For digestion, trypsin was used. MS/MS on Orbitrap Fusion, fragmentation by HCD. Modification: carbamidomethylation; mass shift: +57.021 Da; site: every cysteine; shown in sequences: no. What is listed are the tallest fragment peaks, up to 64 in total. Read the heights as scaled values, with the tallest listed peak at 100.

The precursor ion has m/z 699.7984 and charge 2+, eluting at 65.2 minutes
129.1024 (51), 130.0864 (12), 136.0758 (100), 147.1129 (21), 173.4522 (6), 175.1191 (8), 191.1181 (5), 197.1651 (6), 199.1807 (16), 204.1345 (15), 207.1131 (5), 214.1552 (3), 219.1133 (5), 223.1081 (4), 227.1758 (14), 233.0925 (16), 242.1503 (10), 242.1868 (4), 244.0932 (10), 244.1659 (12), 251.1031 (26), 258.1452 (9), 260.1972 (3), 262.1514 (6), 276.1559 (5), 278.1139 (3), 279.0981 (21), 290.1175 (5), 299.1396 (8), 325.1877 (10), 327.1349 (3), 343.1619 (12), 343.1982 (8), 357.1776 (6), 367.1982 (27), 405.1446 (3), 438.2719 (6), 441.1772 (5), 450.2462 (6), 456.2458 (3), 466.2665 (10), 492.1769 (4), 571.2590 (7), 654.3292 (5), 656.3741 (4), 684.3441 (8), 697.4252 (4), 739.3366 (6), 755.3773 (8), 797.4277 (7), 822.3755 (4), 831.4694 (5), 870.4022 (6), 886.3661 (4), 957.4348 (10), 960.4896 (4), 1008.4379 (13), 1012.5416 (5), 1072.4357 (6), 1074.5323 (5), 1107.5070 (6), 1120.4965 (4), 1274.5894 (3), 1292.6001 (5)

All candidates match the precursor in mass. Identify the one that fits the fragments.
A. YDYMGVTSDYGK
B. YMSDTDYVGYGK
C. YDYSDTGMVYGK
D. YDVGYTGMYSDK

Final answer: C, YDYSDTGMVYGK. The matched b and y ions number 6 for A, 3 for B, 10 for C and 3 for D.

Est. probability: 99%
Peak annotations:
| m/z | ion |
|---|---|
| 129.1024 | y1-H2O |
| 130.0864 | y1-NH3 |
| 136.0758 | immonium Y |
| 147.1129 | y1 |
| 204.1345 | y2 |
| 251.1031 | a2 |
| 279.0981 | b2 |
| 290.1175 | internal TGM |
| 367.1982 | y3 |
| 405.1446 | internal DTGM |
| 466.2665 | y4 |
| 654.3292 | y6 |
| 755.3773 | y7 |
| 870.4022 | y8 |
| 957.4348 | y9 |
| 1120.4965 | y10 |